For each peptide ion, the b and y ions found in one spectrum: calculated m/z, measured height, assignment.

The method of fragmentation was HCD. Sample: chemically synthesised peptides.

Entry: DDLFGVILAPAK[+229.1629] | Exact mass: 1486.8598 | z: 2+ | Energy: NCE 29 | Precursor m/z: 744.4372
#mass,I(rel),annotation
344.145,10,b3
376.276,14,y1
447.313,2,y2
491.214,2,b4
544.366,100,y3
548.235,9,b5
615.403,48,y4
647.304,19,b6
728.487,39,y5
760.388,10,b7
841.571,30,y6
873.472,6,b8
940.639,2,y7
944.509,2,b9
997.661,6,y8

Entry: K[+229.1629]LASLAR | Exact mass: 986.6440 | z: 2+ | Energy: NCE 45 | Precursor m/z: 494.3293
#mass,I(rel),annotation
175.119,100,y1
246.156,10,y2
315.213,3,b4 2+
359.240,5,y3
446.272,6,y4
471.349,46,b2
517.309,9,y5
542.386,42,b3
629.418,54,b4
742.502,7,b5

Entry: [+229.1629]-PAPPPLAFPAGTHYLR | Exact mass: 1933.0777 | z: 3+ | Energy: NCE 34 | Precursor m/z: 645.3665
#mass,I(rel),annotation
175.119,23,y1
288.203,5,y2
294.666,2,y4 2+
373.701,4,y6 2+
398.260,75,b2
409.219,6,y7 2+
451.266,5,y3
457.746,30,y8 2+
495.313,19,b3
531.280,3,y9 2+
588.325,8,y4
592.366,2,b4
689.373,8,y5
746.394,22,y6
802.502,24,b6
817.432,28,y7
873.540,35,b7
914.484,100,y8
1020.608,8,b8
1061.553,14,y9
1132.590,16,y10
1245.674,3,y11
1342.727,4,y12

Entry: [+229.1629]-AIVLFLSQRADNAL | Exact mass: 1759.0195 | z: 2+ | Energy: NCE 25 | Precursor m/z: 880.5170
#mass,I(rel),annotation
203.139,2,y2
301.207,20,b1
317.182,2,y3
414.291,30,b2
513.360,28,b3
626.444,25,b4
629.398,9,b9 2+
659.347,4,y6
664.916,6,b10 2+
722.430,100,b11 2+
773.512,17,b5
779.451,25,b12 2+
787.406,5,y7
814.970,63,b13 2+
874.438,20,y8
886.596,17,b6
973.628,5,b7
987.522,15,y9
1101.687,3,b8
1134.590,18,y10
1247.674,18,y11
1257.788,2,b9
1346.743,16,y12
1459.827,9,y13

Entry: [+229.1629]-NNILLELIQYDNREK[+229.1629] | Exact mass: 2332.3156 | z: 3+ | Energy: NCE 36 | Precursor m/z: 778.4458
#mass,I(rel),annotation
331.213,3,y3 2+
344.213,15,b1
376.276,19,y1
388.235,100,y4 2+
445.748,4,y5 2+
458.256,24,b2
505.318,12,y2
527.280,5,y6 2+
571.340,30,b3
591.309,8,y7 2+
647.851,6,y8 2+
661.419,1,y3
684.424,39,b4
704.393,17,y9 2+
768.915,9,y10 2+
775.462,13,y4
797.508,23,b5
825.457,13,y11 2+
881.999,23,y12 2+
890.489,6,y5
915.010,4,b13 2+
926.551,48,b6
938.541,8,y13 2+
979.531,5,b14 2+
995.562,11,y14 2+
1039.635,29,b7
1053.553,14,y6
1152.719,12,b8
1181.611,17,y7
1280.778,5,b9
1294.695,10,y8
1407.779,6,y9
1443.841,2,b10
1536.822,6,y10
1558.868,9,b11
1649.906,5,y11
1762.990,4,y12

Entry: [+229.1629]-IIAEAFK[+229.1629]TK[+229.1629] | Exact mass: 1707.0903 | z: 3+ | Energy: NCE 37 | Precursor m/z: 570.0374
#mass,I(rel),annotation
343.254,67,b1
376.276,24,y1
417.794,11,y3 2+
456.338,31,b2
477.323,29,y2
491.328,14,y4 2+
526.847,46,y5 2+
591.368,19,y6 2+
616.394,20,b7 2+
626.887,50,y7 2+
656.418,30,b4
666.918,9,b8 2+
683.429,100,y8 2+
727.455,18,b5
834.581,9,y3
874.524,7,b6
981.650,7,y4
1052.687,8,y5
1181.729,6,y6
1252.767,8,y7

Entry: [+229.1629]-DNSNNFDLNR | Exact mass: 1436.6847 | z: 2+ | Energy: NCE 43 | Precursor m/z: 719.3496
#mass,I(rel),annotation
175.119,67,y1
289.162,12,y2
345.197,39,b1
402.246,100,y3
459.240,23,b2
517.273,7,y4
546.272,16,b3
660.315,24,b4
664.341,5,y5
774.358,27,b5
778.384,4,y6
892.427,3,y7
921.426,4,b6
979.459,4,y8
1036.453,22,b7
1093.502,12,y9

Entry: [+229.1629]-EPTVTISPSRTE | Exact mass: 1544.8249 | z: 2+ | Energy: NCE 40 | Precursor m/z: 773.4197
#mass,I(rel),annotation
148.060,4,y1
359.213,100,b1
405.209,3,y3
456.266,6,b2
557.313,13,b3
589.294,14,y5
649.369,10,b10 2+
656.382,18,b4
676.326,16,y6
699.893,9,b11 2+
757.429,29,b5
789.410,11,y7
870.513,11,b6
890.458,15,y8
957.545,13,b7
989.526,8,y9
1090.574,6,y10
1187.627,57,y11

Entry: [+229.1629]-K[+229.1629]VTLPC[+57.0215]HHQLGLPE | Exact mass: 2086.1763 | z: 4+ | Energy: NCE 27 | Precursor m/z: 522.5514
#mass,I(rel),annotation
148.060,3,y1
245.113,78,y2
450.818,3,b4 2+
477.948,8,b8 3+
520.634,32,b9 3+
558.329,15,b10 3+
577.336,100,b11 3+
579.359,2,b6 2+
615.031,73,b12 3+
647.382,2,b13 3+
647.889,7,b7 2+
716.418,4,b8 2+
865.500,1,b11 2+

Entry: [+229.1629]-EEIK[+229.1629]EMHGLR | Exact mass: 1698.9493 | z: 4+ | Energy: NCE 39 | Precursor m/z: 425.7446
#mass,I(rel),annotation
175.119,33,y1
241.645,36,y4 2+
288.203,7,y2
307.166,6,y5 2+
345.224,84,y3
359.213,18,b1
471.592,1,b8 3+
479.802,86,b4 2+
482.283,54,y4
488.255,58,b2
509.286,1,b9 3+
544.324,100,b5 2+
550.316,10,y7 2+
601.339,8,b3
606.858,2,y8 2+
609.844,18,b6 2+
613.324,12,y5
671.379,3,y9 2+
742.366,6,y6

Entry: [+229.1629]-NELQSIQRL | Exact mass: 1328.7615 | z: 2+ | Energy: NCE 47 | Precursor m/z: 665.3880
#mass,I(rel),annotation
132.102,3,y1
288.203,10,y2
344.213,39,b1
416.262,12,y3
473.256,100,b2
529.346,4,y4
586.340,62,b3
599.841,2,b8 2+
616.378,7,y5
714.398,44,b4
744.436,15,y6
801.430,29,b5
857.520,7,y7
914.514,3,b6
986.563,3,y8

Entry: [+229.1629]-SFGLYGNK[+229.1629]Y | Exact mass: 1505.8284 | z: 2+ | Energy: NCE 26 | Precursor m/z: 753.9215
#mass,I(rel),annotation
317.202,28,b1
464.271,20,b2
521.292,17,b3
539.339,10,y2
634.376,51,b4
653.382,12,y3
663.385,100,b8 2+
710.403,49,y4
797.440,32,b5
873.467,53,y5
968.504,13,b7
986.551,10,y6
1043.572,54,y7
1190.641,35,y8

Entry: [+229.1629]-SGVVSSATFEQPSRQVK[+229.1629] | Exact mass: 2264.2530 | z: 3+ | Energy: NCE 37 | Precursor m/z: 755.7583
#mass,I(rel),annotation
317.202,30,b1
374.224,63,b2
376.276,69,y1
472.298,14,y6 2+
473.292,100,b3
475.344,28,y2
536.327,10,y7 2+
572.361,52,b4
603.403,20,y3
659.393,30,b5
746.425,33,b6
817.462,26,b7
918.509,22,b8
943.589,13,y6
1071.647,8,y7
1194.620,9,b10
1448.806,10,y10
1606.875,10,y12
1693.907,11,y13
1792.975,7,y14